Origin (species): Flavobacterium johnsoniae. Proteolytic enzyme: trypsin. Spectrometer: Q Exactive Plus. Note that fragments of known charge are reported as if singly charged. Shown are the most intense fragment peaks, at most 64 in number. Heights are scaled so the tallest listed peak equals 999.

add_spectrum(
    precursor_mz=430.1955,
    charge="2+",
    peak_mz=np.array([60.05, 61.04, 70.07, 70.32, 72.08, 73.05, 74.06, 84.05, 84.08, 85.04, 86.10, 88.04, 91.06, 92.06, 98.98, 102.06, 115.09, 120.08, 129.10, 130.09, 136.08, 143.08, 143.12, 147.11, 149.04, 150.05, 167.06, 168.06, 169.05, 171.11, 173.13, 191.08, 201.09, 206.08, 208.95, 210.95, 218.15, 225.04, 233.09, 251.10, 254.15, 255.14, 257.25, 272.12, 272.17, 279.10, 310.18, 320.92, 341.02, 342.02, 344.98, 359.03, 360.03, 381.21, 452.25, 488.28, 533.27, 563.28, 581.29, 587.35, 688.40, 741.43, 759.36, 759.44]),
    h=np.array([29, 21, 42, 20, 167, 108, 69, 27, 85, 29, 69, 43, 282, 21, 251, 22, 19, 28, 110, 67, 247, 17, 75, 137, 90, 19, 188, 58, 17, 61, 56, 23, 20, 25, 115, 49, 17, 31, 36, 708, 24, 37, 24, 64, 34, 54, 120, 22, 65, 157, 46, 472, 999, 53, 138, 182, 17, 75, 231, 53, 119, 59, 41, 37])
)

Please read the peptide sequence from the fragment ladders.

Given a precursor m/z of 430.1955 and a charge of 2+, the neutral mass equals 858.376 Da.

Reading the y ions from the C-terminus, with water plus a proton (19.018) as the start:
y1 147.11: +128.09 = K
y2 310.18: +163.07 = Y
y3 381.21: +71.03 = A
y4 452.25: +71.04 = A
y5 581.29: +129.04 = E
The last y ion falls 278.09 short of MH+, which corresponds to perhaps D + Y, or F + M, or M + M(+15.99) (order unknown)

From these steps alone: <gap 278.09>EAAYK.

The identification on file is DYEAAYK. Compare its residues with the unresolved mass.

DY accounts for the 278.09 gap (calc. 278.090).
The whole peptide comes to 858.376 Da, against 858.376 measured.

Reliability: almost certain
Peak annotations:
84.05 → E-H2O immonium
84.08 → K-NH3 immonium
88.04 → a1
102.06 → E immonium
129.10 → y1-H2O
130.09 → y1-NH3
136.08 → Y immonium
147.11 → y1
251.10 → a2
272.12 → EAA internal
279.10 → b2
310.18 → y2
381.21 → y3
452.25 → y4
563.28 → y5-H2O
581.29 → y5